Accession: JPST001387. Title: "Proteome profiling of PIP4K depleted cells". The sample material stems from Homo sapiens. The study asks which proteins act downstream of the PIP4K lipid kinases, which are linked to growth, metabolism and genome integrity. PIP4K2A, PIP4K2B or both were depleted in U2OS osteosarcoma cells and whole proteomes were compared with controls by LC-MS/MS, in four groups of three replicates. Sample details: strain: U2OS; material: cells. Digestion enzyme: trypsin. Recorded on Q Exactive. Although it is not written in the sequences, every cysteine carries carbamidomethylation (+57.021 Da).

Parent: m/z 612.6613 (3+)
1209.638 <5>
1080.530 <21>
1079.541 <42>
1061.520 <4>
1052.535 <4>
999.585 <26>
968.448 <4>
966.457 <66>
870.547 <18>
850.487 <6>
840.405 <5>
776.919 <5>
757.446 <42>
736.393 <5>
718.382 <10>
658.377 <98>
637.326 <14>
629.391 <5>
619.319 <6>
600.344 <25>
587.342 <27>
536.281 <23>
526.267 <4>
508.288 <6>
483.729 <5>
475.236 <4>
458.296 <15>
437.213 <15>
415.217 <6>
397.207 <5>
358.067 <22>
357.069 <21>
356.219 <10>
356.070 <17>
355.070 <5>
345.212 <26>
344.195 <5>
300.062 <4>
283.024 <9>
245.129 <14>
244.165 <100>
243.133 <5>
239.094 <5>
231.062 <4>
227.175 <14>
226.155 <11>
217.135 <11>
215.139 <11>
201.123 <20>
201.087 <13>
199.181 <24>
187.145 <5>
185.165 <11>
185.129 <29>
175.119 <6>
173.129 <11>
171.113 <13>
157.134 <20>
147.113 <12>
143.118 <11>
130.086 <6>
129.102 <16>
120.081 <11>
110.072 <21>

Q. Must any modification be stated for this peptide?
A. No.

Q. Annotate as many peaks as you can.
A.
110.072	imm. H
129.102	y1-18
130.086	y1-17
143.118	a2
147.113	y1
171.113	b2
173.129	internal VT-28
187.145	internal IT-28
201.087	internal AE
201.123	internal VT
215.139	internal IT
226.155	y2-18
231.062	internal DD
243.133	internal LE
244.165	y2
345.212	y3
415.217	internal VTVD
437.213	b4
458.296	y4
483.729	b9(2+)
508.288	a5
536.281	b5
587.342	y5
619.319	b6-18
637.326	b6
658.377	y6
718.382	b7-18
736.393	b7
757.446	y7
966.457	b9
1061.520	b10-18
1079.541	b10

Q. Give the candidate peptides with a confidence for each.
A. GLEHVTVDDLVAEITPK (0.99)

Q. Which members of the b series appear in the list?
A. b2, b4, b5, b6, b7, b9 and b10.

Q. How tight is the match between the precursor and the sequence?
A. m/z (calc) = 612.6632; error = -3.0 ppm.

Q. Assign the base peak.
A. The peak at m/z 244.165 is assigned to y2, which represents the last 2 residues (PK), charge 1+.